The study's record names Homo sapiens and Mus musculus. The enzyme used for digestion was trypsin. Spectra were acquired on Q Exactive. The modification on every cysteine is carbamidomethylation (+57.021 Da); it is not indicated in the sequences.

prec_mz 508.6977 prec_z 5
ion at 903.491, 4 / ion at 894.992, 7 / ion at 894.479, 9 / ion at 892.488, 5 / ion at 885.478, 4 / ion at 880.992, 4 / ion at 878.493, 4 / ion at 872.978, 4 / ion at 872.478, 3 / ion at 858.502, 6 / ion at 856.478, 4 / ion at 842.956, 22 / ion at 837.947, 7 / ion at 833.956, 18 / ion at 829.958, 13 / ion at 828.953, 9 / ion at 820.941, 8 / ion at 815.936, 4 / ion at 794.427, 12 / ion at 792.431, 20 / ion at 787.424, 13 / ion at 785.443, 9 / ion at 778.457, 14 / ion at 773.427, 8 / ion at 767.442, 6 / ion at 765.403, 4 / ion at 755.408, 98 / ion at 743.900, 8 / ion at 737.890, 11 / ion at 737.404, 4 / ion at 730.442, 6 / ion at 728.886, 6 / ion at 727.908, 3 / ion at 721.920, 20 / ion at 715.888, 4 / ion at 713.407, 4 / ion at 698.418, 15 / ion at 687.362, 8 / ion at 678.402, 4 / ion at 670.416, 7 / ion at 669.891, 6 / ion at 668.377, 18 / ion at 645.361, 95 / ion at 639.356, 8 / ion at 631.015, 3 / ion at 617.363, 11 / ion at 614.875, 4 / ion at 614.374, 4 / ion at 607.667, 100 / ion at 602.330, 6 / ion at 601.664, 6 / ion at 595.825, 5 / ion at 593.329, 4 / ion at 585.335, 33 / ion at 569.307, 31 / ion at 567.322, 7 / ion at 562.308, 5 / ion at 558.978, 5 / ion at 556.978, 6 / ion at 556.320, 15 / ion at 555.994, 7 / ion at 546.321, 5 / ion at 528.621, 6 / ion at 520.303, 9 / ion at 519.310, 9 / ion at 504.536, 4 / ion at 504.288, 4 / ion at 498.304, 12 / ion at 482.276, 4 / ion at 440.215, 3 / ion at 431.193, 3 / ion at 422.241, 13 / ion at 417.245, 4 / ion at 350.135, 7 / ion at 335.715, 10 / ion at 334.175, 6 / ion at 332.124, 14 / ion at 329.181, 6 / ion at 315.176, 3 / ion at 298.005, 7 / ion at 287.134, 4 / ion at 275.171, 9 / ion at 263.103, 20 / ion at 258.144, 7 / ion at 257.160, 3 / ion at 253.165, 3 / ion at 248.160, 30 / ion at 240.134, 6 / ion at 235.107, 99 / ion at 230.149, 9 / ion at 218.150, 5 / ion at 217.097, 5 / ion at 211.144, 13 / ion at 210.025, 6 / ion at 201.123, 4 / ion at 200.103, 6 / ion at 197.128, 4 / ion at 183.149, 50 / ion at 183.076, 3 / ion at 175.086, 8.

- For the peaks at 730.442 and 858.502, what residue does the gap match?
  Here the gap is 128.060, a match for glutamine (Q) with its residue mass of 128.059.

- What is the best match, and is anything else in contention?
  IRIDSLSAQLSQLQKQLAAKEAK
Match confidence: 0.99

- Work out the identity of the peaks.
  y2-NH3	201.123
y2	218.150
b2-NH3	253.165
y3-H2O	329.181
b4	498.304
y14^3	519.310
y5	546.321
b5-H2O	567.322
b5	585.335
y11^2	614.374
y11^2 13C	614.875
y6	617.363
y12-NH3^2	669.891
y12^2	678.402
b6	698.418
b13^2	713.407
y13^2	721.920
y7	730.442
b7-H2O	767.442
y14^2	778.457
b7	785.443
b8	856.478
y8	858.502